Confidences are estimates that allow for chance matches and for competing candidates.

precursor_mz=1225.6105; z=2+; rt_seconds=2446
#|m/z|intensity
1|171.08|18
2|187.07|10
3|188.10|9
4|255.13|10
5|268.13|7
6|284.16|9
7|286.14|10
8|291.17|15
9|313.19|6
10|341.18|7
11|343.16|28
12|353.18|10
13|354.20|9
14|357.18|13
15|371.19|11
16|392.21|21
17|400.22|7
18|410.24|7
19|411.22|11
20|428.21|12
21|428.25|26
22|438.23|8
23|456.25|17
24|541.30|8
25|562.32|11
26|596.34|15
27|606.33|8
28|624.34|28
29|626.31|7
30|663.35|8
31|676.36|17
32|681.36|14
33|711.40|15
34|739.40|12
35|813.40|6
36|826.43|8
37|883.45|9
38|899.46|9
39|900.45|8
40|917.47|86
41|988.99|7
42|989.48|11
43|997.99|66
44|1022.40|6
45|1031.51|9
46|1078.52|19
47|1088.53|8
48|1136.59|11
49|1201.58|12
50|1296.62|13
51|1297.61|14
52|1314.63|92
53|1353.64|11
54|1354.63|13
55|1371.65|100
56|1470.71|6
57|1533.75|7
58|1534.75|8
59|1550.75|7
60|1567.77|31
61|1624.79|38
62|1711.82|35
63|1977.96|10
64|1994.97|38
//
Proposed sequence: unidentified
Precursor neutral mass: 2449.206 Da

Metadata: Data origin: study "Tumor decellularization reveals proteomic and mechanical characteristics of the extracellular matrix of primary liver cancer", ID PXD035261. Source organism: Homo sapiens. For digestion, trypsin was used. Acquired on Orbitrap Fusion Lumos with HCD.